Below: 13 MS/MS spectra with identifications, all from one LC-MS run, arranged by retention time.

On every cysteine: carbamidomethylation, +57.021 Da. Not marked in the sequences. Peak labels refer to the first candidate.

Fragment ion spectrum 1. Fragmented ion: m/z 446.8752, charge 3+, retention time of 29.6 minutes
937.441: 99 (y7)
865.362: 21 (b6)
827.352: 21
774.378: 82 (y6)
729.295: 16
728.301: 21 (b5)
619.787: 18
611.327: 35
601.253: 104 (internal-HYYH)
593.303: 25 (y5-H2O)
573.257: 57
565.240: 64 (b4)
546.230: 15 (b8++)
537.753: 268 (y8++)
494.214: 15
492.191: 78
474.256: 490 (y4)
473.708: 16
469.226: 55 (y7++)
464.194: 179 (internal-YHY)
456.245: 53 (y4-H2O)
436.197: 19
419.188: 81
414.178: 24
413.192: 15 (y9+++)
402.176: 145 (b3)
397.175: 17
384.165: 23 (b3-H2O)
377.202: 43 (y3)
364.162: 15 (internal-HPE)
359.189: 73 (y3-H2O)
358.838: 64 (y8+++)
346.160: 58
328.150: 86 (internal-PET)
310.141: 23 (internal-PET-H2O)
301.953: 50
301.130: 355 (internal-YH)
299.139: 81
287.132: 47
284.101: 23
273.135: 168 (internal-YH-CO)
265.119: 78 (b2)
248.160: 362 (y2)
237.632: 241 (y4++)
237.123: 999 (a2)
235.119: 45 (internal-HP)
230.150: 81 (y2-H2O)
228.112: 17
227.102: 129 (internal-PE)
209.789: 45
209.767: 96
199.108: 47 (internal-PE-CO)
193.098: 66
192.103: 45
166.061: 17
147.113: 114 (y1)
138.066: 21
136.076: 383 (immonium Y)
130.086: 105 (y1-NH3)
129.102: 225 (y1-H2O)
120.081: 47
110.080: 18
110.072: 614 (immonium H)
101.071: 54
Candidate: TYHYYHPETK
Conf.: high, 99%
Also possible: n/a

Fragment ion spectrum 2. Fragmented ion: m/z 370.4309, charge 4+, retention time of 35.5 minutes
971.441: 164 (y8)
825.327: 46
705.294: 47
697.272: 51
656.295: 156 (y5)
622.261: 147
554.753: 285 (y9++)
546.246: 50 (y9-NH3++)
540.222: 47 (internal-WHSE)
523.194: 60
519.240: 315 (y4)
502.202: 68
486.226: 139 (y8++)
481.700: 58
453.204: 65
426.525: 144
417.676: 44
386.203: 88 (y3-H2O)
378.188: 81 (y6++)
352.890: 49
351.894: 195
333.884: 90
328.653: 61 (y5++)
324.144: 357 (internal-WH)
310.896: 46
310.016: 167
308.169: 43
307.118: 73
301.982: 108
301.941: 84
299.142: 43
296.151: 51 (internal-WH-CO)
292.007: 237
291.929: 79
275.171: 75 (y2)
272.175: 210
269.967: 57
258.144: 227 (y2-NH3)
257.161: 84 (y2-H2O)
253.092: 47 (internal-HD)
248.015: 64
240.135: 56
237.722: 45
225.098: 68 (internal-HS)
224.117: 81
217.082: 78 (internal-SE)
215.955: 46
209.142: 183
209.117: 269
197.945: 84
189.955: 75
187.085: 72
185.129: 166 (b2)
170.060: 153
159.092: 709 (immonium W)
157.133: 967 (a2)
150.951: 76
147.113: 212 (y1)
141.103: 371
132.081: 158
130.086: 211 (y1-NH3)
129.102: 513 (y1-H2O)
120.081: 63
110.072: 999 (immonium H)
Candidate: ALWHSEVHDEQK
Conf.: high, 99%
Also possible: n/a

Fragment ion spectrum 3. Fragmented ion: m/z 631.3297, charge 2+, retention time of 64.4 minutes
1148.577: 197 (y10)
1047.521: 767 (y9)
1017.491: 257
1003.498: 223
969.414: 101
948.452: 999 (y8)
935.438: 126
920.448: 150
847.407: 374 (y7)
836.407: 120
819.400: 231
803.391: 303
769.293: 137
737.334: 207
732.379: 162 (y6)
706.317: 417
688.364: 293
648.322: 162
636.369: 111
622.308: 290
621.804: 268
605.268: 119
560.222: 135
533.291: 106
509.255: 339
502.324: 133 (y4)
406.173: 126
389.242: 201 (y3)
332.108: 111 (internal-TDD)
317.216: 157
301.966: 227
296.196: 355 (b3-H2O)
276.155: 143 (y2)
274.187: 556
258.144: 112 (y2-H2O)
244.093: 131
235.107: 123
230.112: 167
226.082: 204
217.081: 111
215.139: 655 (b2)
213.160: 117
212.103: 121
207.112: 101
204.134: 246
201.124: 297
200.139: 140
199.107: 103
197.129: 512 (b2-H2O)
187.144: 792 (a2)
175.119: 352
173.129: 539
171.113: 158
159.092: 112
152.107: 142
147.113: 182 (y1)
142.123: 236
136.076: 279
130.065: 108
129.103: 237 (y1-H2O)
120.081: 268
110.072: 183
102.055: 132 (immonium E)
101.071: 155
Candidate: LTVTDDDIIEK
Conf.: high, 99%
Also possible: n/a

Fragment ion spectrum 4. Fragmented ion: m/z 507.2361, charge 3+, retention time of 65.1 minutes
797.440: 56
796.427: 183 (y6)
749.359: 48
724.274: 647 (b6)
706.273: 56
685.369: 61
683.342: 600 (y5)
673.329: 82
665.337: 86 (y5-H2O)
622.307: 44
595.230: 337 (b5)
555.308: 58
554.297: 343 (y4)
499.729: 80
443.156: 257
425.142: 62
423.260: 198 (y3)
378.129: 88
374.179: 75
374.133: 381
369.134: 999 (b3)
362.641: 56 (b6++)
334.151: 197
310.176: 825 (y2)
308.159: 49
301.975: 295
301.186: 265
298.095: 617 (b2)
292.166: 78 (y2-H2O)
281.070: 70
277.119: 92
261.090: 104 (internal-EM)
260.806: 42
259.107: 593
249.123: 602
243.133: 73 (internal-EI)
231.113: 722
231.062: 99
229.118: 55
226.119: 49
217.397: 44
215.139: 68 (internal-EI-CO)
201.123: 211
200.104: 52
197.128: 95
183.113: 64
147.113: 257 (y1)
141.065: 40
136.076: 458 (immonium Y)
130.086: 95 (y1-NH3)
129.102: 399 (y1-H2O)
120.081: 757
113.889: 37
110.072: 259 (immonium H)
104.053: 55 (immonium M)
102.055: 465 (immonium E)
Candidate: CHAPEEIEMIYK
Conf.: high, 99%
Also possible: n/a

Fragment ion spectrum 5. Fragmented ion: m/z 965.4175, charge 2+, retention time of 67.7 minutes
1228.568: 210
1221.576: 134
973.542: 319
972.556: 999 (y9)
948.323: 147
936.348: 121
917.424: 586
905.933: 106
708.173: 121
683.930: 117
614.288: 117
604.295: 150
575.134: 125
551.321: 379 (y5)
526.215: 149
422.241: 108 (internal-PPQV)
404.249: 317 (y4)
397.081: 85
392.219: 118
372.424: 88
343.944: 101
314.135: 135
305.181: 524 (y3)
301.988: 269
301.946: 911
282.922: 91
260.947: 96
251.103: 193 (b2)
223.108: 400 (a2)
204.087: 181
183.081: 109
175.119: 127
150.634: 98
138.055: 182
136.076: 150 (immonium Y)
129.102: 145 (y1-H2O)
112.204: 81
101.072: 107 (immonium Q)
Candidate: SYSDDCDDPPQVFVTGK
Conf.: fairly high, 90%
Also possible: n/a

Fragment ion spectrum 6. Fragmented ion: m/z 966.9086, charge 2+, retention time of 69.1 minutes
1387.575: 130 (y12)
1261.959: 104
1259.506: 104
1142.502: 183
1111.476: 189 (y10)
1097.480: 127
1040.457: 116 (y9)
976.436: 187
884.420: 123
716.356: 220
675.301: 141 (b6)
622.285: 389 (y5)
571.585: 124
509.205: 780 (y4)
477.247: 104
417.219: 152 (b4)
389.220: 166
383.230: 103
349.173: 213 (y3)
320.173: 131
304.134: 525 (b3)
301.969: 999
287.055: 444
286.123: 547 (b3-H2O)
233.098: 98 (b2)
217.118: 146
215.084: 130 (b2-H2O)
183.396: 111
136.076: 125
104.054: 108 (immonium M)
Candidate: MTAIEEM(ox)AGM(ox)DVLCSDK
Conf.: high, 99%
Also possible: n/a

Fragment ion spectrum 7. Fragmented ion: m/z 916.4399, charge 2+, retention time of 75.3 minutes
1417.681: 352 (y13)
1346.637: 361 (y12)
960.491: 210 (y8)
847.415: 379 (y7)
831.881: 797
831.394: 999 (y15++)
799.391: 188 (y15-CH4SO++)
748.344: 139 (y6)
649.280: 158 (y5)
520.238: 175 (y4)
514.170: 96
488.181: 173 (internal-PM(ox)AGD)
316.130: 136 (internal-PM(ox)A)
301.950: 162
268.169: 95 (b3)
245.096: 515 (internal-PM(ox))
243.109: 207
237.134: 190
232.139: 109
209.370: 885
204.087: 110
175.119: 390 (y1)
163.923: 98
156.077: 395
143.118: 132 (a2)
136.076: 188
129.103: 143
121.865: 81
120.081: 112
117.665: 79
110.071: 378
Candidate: GLPM(ox)AGDDVIVVESEER
Conf.: high, 99%
Also possible: n/a

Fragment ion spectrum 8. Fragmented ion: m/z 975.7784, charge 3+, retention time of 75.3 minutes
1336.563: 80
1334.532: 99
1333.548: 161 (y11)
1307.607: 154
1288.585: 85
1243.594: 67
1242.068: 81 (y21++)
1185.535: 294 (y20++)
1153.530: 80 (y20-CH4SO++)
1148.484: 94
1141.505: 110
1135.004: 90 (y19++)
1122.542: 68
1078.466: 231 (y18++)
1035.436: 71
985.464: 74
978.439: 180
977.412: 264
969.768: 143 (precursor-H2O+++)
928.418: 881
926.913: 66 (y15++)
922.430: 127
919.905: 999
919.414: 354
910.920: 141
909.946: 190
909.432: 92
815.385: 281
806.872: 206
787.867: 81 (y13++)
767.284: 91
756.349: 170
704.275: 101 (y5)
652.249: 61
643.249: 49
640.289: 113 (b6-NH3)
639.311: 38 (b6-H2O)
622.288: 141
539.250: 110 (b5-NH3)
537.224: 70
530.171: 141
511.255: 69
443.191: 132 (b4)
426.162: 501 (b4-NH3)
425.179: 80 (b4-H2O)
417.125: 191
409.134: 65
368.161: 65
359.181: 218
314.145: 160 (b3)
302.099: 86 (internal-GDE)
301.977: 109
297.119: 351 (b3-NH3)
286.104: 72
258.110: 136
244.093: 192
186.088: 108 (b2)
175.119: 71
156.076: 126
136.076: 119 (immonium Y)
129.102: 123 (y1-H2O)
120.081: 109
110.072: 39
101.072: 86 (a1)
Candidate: QGQEITISTDYDLKGDENTICM(ox)SYK
Conf.: fairly high, 90%
Also possible: n/a

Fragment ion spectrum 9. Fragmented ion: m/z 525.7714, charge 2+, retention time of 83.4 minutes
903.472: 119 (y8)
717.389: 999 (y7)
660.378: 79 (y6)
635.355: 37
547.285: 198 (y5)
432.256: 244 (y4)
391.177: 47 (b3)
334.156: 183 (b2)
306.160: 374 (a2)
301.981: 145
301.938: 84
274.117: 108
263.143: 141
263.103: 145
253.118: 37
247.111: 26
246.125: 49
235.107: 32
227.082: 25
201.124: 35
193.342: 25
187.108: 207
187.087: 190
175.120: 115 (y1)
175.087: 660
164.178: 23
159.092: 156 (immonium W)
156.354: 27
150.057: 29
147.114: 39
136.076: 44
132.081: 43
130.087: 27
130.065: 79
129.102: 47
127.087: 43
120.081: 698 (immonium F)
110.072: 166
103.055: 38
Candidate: FWGIDSGIR
Conf.: high, 99%
Also possible: n/a

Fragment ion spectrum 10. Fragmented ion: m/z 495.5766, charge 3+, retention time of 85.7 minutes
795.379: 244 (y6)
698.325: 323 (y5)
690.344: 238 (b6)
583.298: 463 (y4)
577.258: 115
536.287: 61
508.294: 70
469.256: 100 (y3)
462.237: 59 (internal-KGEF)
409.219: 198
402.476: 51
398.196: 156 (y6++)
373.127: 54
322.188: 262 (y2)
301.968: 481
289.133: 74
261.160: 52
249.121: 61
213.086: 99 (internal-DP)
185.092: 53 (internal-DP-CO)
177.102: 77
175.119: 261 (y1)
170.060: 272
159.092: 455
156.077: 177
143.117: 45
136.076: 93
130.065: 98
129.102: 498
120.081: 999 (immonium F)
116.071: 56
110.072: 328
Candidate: IKGEFDPDNFFR
Conf.: high, 99%
Also possible: n/a

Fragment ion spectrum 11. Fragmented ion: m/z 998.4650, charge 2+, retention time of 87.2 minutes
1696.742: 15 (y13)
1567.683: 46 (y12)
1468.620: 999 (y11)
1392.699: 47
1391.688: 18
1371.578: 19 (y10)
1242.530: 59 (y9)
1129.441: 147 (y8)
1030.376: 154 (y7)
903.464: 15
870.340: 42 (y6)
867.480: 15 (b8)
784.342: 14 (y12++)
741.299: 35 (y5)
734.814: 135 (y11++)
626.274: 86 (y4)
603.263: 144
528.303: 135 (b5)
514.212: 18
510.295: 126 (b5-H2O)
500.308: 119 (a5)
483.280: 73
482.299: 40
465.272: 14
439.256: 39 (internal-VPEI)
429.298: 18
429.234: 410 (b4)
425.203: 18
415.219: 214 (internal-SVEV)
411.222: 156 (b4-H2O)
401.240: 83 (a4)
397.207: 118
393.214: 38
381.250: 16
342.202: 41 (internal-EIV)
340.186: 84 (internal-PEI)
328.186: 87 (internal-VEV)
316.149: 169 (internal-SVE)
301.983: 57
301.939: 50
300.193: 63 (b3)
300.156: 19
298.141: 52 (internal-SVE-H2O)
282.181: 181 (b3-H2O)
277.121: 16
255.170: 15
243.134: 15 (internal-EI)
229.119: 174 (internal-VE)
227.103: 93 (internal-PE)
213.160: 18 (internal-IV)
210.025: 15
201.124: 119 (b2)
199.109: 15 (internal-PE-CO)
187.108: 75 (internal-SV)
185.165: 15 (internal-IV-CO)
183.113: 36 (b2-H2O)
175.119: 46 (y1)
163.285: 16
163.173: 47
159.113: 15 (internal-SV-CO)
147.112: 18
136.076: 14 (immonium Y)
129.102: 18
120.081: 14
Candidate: LSVEVPEIVCEDCYQR
Conf.: high, 99%
Also possible: n/a

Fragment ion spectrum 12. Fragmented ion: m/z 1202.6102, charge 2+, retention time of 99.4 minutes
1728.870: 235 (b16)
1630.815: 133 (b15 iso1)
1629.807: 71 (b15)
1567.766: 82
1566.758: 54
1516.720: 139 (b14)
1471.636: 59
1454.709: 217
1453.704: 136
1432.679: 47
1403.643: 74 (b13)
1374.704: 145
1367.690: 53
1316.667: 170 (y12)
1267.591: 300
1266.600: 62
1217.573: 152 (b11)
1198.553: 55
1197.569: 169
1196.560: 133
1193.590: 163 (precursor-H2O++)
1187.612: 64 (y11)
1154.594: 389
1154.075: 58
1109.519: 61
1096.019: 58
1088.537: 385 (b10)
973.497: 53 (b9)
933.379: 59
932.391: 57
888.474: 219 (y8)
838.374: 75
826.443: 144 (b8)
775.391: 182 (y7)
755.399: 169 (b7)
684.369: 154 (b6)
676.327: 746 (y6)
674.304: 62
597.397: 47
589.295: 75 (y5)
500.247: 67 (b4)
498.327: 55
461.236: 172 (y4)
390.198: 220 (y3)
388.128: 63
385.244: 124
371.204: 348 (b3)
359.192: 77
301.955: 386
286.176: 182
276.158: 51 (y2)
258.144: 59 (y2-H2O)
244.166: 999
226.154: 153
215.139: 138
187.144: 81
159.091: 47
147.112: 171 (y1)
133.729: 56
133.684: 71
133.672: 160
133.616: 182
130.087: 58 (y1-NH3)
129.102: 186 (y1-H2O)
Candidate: RVDEALAAFDEGEILVSQANEK
Conf.: fairly high, 90%
Also possible: n/a

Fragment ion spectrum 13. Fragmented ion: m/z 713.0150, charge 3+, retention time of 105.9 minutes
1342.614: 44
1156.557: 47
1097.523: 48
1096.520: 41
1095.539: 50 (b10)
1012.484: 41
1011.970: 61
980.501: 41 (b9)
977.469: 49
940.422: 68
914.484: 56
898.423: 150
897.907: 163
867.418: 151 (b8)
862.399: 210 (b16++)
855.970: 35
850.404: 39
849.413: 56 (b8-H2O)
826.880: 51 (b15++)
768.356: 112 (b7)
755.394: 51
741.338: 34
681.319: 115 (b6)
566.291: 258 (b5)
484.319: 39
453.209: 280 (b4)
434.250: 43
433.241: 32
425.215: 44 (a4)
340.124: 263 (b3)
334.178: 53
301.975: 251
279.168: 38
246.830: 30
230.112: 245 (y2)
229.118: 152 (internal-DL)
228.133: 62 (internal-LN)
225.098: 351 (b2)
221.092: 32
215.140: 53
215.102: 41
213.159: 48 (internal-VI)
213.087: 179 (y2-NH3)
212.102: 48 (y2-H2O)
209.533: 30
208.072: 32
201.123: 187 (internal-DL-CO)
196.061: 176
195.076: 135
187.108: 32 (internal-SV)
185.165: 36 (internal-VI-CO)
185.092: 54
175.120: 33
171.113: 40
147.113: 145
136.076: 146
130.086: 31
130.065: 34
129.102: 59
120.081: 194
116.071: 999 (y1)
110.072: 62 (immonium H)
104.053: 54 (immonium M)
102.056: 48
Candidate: SHDLIDSVIDSVHSM(ox)AALNP
Conf.: high, 99%
Also possible: n/a

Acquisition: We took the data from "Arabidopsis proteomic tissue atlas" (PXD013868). The sample material stems from Arabidopsis thaliana. Tissues homogenized, trypsin digested; full proteome fractionated by hydrophilic strong anion exchange (24 fractions), phosphopeptides IMAC-enriched and basic RP fractionated; native SEC (Superose 6, 80 fractions); DDA on Q Exactive HF. The sample: strain: Columbia-0; genotype: wild type. Digest: trypsin. Acquisition: HCD on Q Exactive HF.